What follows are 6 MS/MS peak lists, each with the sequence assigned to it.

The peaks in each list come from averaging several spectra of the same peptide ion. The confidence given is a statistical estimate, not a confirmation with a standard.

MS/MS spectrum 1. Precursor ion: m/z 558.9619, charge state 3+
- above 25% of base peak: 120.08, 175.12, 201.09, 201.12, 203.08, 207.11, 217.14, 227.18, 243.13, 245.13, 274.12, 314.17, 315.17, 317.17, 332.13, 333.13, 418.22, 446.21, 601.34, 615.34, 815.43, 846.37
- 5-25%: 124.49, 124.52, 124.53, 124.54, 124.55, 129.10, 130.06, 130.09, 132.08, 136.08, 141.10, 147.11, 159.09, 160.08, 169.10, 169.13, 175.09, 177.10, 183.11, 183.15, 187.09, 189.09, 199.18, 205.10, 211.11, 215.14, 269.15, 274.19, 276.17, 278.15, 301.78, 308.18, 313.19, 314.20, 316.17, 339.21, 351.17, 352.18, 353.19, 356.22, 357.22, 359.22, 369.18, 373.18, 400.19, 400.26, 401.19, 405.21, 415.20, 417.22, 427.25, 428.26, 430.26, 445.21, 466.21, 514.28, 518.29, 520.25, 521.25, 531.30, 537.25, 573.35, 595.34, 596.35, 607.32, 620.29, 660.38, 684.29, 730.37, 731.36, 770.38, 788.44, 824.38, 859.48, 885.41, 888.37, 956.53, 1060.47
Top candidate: PANHTPTPAQSWIVR
Assignment confidence: very likely, 90%
Alternative assignments: nothing close
PTMs: none
Formula: C75H115N23O21
Order not fixed by the main ion series: P1-A2, N3-T5, P6-T7, W12-I13
Fragment matches: a2 141.10, imm. W 159.09, b2 169.10, y1 175.12, y2 274.19, b5 521.25, y4 573.35, y5 660.38, y6 788.44, y7 859.48, y8 956.53

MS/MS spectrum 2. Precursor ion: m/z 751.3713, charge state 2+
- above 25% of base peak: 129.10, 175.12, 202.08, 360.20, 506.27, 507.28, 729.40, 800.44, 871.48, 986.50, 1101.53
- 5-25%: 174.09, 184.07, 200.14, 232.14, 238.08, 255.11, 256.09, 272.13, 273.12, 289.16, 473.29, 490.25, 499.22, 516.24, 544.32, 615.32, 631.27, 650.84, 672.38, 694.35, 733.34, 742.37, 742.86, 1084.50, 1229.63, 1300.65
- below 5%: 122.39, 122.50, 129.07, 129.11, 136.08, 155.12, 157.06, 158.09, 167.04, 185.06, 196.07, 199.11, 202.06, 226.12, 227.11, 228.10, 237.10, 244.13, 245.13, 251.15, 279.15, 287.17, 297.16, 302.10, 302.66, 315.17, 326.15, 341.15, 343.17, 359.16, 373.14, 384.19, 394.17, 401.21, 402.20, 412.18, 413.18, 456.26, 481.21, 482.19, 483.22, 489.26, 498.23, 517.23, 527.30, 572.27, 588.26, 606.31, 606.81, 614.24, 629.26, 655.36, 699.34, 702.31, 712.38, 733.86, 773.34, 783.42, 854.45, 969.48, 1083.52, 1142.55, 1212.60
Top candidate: NSAKDDAAGQAIANR
Assignment confidence: near certain, 99%
Alternative assignments: nothing close
PTMs: none
Formula: C59H100N22O24
Order not fixed by the main ion series: none
Fragment matches: int(AG) 129.07, imm. R 129.11, y1-NH3 158.09, a2 174.09, y1 175.12, b2-H2O 184.07, b2-NH3 185.06, int(AK) 200.14, b2 202.08, int(KD) 244.13, a3 245.13, b3-H2O 255.11, b3-NH3 256.09, y2-NH3 272.13, b3 273.12, int(SAK) 287.17, y2 289.16, int(DDA) 302.10, int(AKD) 315.17, y3-NH3 343.17, int(KDD) 359.16, y3 360.20, int(DDAA) 373.14, b4-NH3 384.19, b4 401.21, int(SAKD) 402.20, y4-NH3 456.26, y4 473.29, b5-H2O 498.23, b5-NH3 499.22, b5 516.24, y5-NH3 527.30, y5 544.32, y12-H2O++ 606.31, y12-NH3++ 606.81, b6-NH3 614.24, y12++ 615.32, b6 631.27, y13++ 650.84, y6 672.38, y14++ 694.35, b7 702.31, y7-NH3 712.38, y7 729.40, parent-H2O++ 742.37, parent-NH3++ 742.86, b8 773.34, y8-NH3 783.42, y8 800.44, y9-NH3 854.45, y9 871.48, y10-NH3 969.48, y10 986.50, y11-H2O 1083.52, y11-NH3 1084.50, y11 1101.53, b12 1142.55, y12-NH3 1212.60, y12 1229.63, y13 1300.65

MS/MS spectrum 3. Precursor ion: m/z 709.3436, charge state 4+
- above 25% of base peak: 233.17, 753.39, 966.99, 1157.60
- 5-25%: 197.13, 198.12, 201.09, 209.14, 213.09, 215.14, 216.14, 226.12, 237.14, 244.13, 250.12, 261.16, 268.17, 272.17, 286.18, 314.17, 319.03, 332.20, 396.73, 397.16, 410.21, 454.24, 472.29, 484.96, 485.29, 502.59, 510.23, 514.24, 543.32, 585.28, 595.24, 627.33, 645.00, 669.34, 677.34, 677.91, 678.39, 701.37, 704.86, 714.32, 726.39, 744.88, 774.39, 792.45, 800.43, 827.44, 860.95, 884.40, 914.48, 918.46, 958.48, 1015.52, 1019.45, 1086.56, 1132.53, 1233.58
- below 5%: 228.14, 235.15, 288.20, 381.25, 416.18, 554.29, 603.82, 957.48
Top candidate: NYHVAESTPDSKPAMVAEDYANRLR
Assignment confidence: near certain, 99%
Alternative assignments: nothing close
PTMs: none
Formula: C121H188N36O41S
Order not fixed by the main ion series: N1-V4, S7-T8, S11-K12, A17-E18, Y20-R23, L24-R25
Fragment matches: a2 250.12, y2 288.20, y6++ 396.73, b3-H2O 397.16, y7++ 454.24, y13+++ 502.59, b4 514.24, y9++ 554.29, b5 585.28, y10++ 603.82, y17+++ 645.00, y11++ 669.34, y12++ 704.86, b6 714.32, y13-NH3++ 744.88, y13++ 753.39, y21+++ 774.39, y6 792.45, y15++ 860.95, b8-H2O 884.40, y16++ 918.46, y17-NH3++ 958.48, y17++ 966.99

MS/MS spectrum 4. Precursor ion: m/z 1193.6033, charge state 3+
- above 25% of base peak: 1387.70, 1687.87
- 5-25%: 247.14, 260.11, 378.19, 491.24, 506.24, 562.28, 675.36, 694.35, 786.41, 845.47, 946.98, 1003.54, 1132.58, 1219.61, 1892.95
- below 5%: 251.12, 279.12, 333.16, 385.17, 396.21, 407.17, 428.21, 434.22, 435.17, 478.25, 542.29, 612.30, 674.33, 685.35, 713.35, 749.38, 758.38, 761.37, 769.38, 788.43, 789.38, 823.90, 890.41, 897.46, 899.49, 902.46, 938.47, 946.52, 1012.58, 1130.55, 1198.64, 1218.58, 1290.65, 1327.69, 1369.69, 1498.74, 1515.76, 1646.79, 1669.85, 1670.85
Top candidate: N[Deamidated]GTLQHPVKGVHTGSRVFM[Oxidation]QPASEGTGIIAGGAMR
Assignment confidence: very likely, 90%
Alternative assignments: nothing close
PTMs: deamidation on N1 and oxidation on M19
Formula: C152H248N48O48S2
Order not fixed by the main ion series: N1-M19, S23-E24, G27-I28, G32-R35
Fragment matches: int(GAM) 260.11, int(PASE) 385.17, y4 434.22, y5 491.24, y6 562.28, y7 675.36, y15-H2O++ 685.35, y15++ 694.35, y16++ 758.38, y9 845.47, y10 946.52, y11 1003.54, y13 1219.61, y14 1290.65, y15-H2O 1369.69, y15 1387.70, y16-NH3 1498.74, y16 1515.76

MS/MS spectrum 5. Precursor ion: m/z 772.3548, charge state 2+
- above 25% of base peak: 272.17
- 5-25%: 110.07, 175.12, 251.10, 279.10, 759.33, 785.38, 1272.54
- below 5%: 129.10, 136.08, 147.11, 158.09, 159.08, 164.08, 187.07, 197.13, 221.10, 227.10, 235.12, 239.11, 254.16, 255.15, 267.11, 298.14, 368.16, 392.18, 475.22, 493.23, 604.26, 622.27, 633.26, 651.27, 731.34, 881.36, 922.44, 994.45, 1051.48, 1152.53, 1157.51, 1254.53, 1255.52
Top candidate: N[Deamidated]YLTEHPEATDPR
Assignment confidence: near certain, 99%
Alternative assignments: nothing close
PTMs: deamidation on N1
Formula: C66H98N18O25
Order not fixed by the main ion series: N1-Y2, P7-T10
Fragment matches: imm. H 110.07, imm. Y 136.08, y1-NH3 158.09, y1 175.12, int(PE) 227.10, int(HP) 235.12, int(EH-CO) 239.11, a2 251.10, y2-H2O 254.16, y2-NH3 255.15, int(EH) 267.11, y2 272.17, b2 279.10, int(PEA) 298.14, int(TEH) 368.16, b3 392.18, b4-H2O 475.22, b4 493.23, b5-H2O 604.26, b5 622.27, a6 731.34, b6 759.33, y7 785.38, y8 922.44, y9 1051.48, y10 1152.53, b10 1157.51, b11-H2O 1254.53, b11-H2O iso1 1255.52, b11 1272.54

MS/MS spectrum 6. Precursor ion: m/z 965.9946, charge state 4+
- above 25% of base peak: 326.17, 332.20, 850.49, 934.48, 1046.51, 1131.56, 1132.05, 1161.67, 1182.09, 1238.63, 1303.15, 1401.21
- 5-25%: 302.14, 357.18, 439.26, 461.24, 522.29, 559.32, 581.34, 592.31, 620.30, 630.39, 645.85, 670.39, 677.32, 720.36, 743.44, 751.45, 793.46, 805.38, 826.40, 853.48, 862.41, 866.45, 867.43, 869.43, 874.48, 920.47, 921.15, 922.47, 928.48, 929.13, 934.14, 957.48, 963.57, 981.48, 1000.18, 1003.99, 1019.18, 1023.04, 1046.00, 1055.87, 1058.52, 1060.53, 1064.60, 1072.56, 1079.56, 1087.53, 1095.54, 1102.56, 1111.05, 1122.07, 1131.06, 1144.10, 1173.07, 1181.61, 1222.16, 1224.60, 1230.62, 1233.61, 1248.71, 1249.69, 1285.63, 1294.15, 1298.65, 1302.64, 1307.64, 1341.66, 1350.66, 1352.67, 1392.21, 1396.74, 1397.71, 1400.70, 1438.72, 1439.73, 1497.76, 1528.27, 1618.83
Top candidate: NELPVRFTDAQGNQHEGIITSGTFSPTLGYSIALAR
Assignment confidence: very likely, 90%
Alternative assignments: nothing close
PTMs: none
Formula: C170H266N48O55
Order not fixed by the main ion series: N1-L3, P4-D9, A10-I18, S21-T23, S31-R36
Fragment matches: b3 357.18, int(ELPV) 439.26, y11++ 581.34, y6 630.39, y7 793.46, y8 850.49, y9 963.57, b18++ 1003.99, b19++ 1060.53, y10 1064.60, b9 1072.56, b20-NH3++ 1102.56, b20++ 1111.05, y11 1161.67, b23-H2O++ 1224.60, b23++ 1233.61, y12 1248.71, b24-NH3++ 1298.65, b25-H2O++ 1341.66, b25++ 1350.66, b28-NH3++ 1497.76

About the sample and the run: Organism of origin: Escherichia coli. Fragmentation | HCD.